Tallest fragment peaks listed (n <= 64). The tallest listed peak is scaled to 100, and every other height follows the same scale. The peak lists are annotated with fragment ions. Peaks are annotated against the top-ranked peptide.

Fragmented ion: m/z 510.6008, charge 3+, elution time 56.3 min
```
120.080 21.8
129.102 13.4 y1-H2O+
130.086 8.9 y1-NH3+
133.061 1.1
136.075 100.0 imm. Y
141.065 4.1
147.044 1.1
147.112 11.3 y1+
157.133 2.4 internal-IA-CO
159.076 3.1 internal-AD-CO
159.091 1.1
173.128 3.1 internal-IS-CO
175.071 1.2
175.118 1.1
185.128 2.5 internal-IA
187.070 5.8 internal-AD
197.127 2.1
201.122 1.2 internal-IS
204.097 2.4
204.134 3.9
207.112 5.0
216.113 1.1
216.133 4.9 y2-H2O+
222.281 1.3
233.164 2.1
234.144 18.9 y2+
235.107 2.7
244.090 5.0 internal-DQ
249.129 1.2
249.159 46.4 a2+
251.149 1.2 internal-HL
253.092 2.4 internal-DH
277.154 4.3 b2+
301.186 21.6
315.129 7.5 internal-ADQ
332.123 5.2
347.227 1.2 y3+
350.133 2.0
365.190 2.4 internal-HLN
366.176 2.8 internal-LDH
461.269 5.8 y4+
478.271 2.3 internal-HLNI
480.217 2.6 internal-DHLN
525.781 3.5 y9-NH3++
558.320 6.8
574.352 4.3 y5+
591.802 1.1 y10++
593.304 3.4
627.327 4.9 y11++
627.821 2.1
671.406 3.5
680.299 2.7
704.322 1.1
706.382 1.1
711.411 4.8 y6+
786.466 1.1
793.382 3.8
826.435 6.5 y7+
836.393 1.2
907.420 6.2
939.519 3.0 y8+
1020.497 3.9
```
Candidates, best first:
- YIADQLDHLNISK (prob. 99%)
Modified residues: none
Elemental formula: C68H108N18O22
Error: -5.2 ppm
Backbone bonds with an ion: 10 of 12
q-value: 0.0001
Protein match: Large ribosomal subunit protein mL63 (Mrpl57, Q9CQF8)
Taxon: Mus musculus
Observed mass: 1528.781 Da
Residues whose order the peaks leave open: Y1-I2, D4-Q5
Probably co-isolated: DSFLGSIPGK (2+), giving y2+ 204.134, y3+ 301.186, b3+ 350.133, y6+ 558.320, y7+ 671.406

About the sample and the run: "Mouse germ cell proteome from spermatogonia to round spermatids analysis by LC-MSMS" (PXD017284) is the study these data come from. Biological source: Mus musculus. Sample details: material: male germ cells; fraction: fraction 2. Enzyme: trypsin. The fragmentation method was HCD, and the measurements were made on Q Exactive HF.